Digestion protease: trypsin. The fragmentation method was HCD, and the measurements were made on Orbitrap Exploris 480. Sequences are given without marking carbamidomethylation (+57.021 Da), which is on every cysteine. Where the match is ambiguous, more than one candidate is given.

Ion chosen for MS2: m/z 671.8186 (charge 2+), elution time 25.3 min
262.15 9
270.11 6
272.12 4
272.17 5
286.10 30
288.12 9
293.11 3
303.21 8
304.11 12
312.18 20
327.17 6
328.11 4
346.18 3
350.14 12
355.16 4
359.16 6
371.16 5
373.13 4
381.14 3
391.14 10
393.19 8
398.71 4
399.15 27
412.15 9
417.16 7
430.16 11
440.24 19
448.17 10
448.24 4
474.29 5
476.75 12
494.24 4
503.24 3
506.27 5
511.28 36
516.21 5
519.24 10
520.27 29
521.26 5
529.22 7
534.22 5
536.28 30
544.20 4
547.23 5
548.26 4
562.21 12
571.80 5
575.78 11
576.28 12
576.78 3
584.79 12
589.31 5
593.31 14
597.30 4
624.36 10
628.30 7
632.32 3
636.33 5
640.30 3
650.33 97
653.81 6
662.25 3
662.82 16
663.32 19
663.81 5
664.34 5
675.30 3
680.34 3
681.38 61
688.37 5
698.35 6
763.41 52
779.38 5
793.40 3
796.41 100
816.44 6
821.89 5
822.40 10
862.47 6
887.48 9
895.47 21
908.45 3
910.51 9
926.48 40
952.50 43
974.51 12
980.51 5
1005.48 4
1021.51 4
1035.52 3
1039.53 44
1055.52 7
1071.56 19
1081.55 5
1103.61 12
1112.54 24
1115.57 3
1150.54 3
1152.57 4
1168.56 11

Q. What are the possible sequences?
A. ETGEYLGSLMSR
Confidence in the match: almost certain

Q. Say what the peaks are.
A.
y2: 262.15
b3-18: 270.11
b3: 288.12
int GEY: 350.14
y3: 393.19
b4-18: 399.15
b4: 417.16
y4: 506.27
y10-17^2+: 548.26
b5-18: 562.21
y5-17: 576.28
y5: 593.31
y6-18: 632.32
y6: 650.33
precursor-18^2+: 662.82
precursor-18^2+ isotope: 663.32
b6-18: 675.30
y7: 763.41
y8: 926.48
y9: 1055.52
y10: 1112.54